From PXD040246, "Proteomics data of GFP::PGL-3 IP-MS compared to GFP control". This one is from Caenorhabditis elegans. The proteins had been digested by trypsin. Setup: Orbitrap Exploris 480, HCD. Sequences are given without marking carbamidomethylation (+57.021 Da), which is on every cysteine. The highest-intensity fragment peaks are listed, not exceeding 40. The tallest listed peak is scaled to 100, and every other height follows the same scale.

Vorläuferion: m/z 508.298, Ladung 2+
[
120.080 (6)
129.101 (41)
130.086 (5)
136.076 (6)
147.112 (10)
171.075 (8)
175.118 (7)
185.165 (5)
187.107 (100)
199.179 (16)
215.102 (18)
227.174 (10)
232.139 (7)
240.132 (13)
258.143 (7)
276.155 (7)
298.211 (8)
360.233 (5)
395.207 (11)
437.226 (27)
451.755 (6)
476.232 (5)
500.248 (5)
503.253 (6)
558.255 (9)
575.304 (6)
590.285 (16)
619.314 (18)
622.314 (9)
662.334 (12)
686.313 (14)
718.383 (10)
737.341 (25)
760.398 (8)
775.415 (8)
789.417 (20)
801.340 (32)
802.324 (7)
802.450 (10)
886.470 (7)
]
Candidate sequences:
  LLAVSGDKGR: 99%
Chemical formula: C43H78N14O14 | Theoretical neutral mass: 1014.5822 Da | Intensity explained: 25% | Species: Caenorhabditis elegans | Residues the ladder does not order: S5-D7
Assigned peaks:
[
120.080 (6) <?>
129.101 (41) <?>
130.086 (5) <?>
136.076 (6) <?>
147.112 (10) <?>
171.075 (8) <?>
175.118 (7) <y1>
185.165 (5) <?>
187.107 (100) <?>
199.179 (16) <a2>
215.102 (18) <?>
227.174 (10) <b2>
232.139 (7) <y2>
240.132 (13) <int. AVS-H2O>
258.143 (7) <int. AVS>
276.155 (7) <?>
298.211 (8) <b3>
360.233 (5) <y3>
395.207 (11) <y8++>
437.226 (27) <?>
451.755 (6) <y9++>
476.232 (5) <?>
500.248 (5) <?>
503.253 (6) <?>
558.255 (9) <?>
575.304 (6) <?>
590.285 (16) <?>
619.314 (18) <y6>
622.314 (9) <?>
662.334 (12) <?>
686.313 (14) <?>
718.383 (10) <y7>
737.341 (25) <?>
760.398 (8) <?>
775.415 (8) <?>
789.417 (20) <y8>
801.340 (32) <?>
802.324 (7) <?>
802.450 (10) <?>
886.470 (7) <?>
]